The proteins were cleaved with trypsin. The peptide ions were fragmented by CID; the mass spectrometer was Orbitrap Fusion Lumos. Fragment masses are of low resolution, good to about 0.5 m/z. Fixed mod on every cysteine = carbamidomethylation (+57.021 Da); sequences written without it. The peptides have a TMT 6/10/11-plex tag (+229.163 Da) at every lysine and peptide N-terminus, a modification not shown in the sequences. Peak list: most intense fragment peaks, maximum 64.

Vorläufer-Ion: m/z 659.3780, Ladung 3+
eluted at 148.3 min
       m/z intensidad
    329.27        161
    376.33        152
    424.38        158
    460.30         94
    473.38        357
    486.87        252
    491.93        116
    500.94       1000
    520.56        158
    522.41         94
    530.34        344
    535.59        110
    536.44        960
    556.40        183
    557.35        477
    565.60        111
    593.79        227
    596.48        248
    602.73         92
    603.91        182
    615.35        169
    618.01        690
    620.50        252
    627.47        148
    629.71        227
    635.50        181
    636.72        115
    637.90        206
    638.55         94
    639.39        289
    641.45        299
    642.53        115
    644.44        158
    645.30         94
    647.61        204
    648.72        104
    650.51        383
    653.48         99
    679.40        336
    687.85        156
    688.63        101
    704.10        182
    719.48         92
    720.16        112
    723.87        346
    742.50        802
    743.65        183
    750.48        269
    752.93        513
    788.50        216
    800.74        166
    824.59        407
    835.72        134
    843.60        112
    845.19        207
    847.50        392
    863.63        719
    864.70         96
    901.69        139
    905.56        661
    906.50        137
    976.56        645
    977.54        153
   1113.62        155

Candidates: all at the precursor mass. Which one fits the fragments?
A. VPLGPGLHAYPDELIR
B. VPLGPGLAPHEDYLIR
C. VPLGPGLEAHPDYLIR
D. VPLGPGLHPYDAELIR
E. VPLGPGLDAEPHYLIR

Candidate A.

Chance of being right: 0.99
Labelled peaks: 329.27 = b1; 491.93 = b8-H2O++; 500.94 = b8++; 530.34 = y4; 536.44 = b9++; 557.35 = y9++; 596.48 = b4; 618.01 = b10++; 653.48 = precursor-H2O+++; 719.48 = y13++; 723.87 = b12++; 742.50 = y6; 743.65 = y6 iso1; 750.48 = b6; 788.50 = b13++; 824.59 = y15++; 845.19 = b14++; 863.63 = b7; 864.70 = b7 iso1; 901.69 = b15++; 905.56 = y7; 906.50 = y7 iso1; 976.56 = y8; 977.54 = y8 iso1; 1113.62 = y9